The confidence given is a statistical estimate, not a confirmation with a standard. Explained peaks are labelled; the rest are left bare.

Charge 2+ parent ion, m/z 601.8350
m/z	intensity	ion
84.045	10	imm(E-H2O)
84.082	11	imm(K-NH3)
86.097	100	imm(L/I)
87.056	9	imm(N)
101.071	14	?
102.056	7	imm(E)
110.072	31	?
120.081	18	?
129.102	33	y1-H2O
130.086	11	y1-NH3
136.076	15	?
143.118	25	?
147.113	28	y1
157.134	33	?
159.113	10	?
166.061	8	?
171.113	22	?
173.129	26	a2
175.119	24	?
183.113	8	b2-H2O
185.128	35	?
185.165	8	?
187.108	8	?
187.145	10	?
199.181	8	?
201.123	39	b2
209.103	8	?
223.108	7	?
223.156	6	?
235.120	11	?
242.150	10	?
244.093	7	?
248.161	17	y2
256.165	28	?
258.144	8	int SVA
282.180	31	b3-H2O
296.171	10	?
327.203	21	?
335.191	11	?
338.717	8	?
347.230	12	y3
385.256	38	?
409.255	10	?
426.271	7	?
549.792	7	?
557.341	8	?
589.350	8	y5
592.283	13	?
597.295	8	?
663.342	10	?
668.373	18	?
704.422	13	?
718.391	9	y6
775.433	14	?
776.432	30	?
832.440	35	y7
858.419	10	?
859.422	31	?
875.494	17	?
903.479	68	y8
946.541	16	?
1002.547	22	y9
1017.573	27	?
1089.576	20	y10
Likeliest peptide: LSVANEEIVTK
Chance of being right: 0.99
Mods: none
Elemental formula: C52H91N13O19
Theoretical neutral mass: 1201.6554 Da
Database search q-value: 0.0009
Neutral mass: 1201.655 Da

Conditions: Sample: Arabidopsis thaliana. The sample: strain: Col-0; material: root; treatment: biotin 150 µM, 1 h; extract: streptavidin pull-down of biotinylated proteins. Cleavage enzyme: trypsin. The data come from Q Exactive HF. The peak lists were processed by MaxQuant, which moves fragments of known charge to their 1+ m/z.